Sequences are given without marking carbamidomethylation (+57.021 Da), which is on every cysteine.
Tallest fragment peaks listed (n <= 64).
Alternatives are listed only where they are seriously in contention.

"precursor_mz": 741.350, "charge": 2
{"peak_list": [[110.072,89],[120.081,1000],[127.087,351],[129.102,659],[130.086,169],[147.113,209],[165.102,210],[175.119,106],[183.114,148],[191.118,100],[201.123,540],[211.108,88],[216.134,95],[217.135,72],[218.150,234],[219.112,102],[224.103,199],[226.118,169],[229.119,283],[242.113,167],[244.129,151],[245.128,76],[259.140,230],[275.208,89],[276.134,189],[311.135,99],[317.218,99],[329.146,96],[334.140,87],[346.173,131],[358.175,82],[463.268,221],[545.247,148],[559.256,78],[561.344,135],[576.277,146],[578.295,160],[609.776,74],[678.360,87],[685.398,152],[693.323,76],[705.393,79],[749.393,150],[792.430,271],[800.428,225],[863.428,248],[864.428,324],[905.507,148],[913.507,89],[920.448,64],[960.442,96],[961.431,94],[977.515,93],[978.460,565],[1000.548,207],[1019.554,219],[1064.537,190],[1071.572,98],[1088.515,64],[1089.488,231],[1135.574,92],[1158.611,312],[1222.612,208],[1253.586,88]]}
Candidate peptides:
1. EVFQN(deam)GLDDGMKK: near certain
Calculated monoisotopic mass: 1480.6868 Da | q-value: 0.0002 | Source protein: Uncharacterized protein (DPMN_026951, A0A9D4LUD5) | Protein positions: 78-90 | Species: Dreissena polymorpha | Precursor neutral mass: 1480.685 Da
Peak annotations: 120.08 imm. F, 129.10 y1-H2O+, 978.46 y9+, 201.12 a2+, 229.12 b2+, 863.43 y8+, 1089.49 y10-NH3+, 463.27 y4+, 147.11 y1+, 130.09 y1-NH3+, 578.30 y5+, 545.25 y10-NH3++, 960.44 y9-H2O+, 961.43 y9-NH3+, 275.21 y2+, 1253.59 y11+, 211.11 b2-H2O+, 358.18 b3-H2O+, 693.32 y6+, 1088.52 y10-H2O+

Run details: Sample organism: Dreissena polymorpha. The digest was prepared with trypsin. MS used: Q Exactive HF.